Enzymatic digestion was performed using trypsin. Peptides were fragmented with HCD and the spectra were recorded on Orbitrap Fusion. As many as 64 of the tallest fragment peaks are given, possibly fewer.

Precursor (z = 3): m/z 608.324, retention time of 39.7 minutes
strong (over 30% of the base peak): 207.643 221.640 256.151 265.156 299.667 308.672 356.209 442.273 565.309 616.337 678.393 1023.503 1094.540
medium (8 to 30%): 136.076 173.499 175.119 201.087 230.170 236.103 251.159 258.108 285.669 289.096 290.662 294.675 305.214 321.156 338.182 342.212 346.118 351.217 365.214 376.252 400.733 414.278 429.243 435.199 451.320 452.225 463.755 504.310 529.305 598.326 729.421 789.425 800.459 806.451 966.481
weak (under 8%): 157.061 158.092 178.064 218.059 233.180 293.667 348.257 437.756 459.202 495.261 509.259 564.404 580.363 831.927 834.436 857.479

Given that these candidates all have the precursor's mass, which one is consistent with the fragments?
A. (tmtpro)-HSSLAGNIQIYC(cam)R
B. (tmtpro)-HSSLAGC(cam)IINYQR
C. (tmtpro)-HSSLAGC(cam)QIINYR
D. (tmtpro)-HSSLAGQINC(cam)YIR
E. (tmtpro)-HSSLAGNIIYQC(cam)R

C; (tmtpro)-HSSLAGC(cam)QIINYR. Count the b and y ions that match: 16 for A, 18 for B, 22 for C, 16 for D and 16 for E.

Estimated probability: 99%
Ions assigned: 136.076 Y immonium, 158.092 y1-NH3, 175.119 y1, 218.059 int. GC(cam), 221.640 b1^2+, 256.151 b2-H2O^2+, 265.156 b2^2+, 289.096 int. C(cam)Q, 299.667 b3-H2O^2+, 305.214 whole tag, 308.672 b3^2+, 321.156 y2-NH3, 338.182 y2, 346.118 int. GC(cam)Q, 356.209 b4-H2O^2+, 365.214 b4^2+, 400.733 b5^2+, 414.278 a1, 429.243 b6^2+, 435.199 y3-NH3, 442.273 b1, 452.225 y3, 459.202 int. GC(cam)QI, 509.259 b7^2+, 529.305 b2, 565.309 y4, 598.326 b3-H2O, 616.337 b3, 678.393 y5, 729.421 b4, 789.425 y6-NH3, 800.459 b5, 806.451 y6, 857.479 b6, 966.481 y7, 1023.503 y8, 1094.540 y9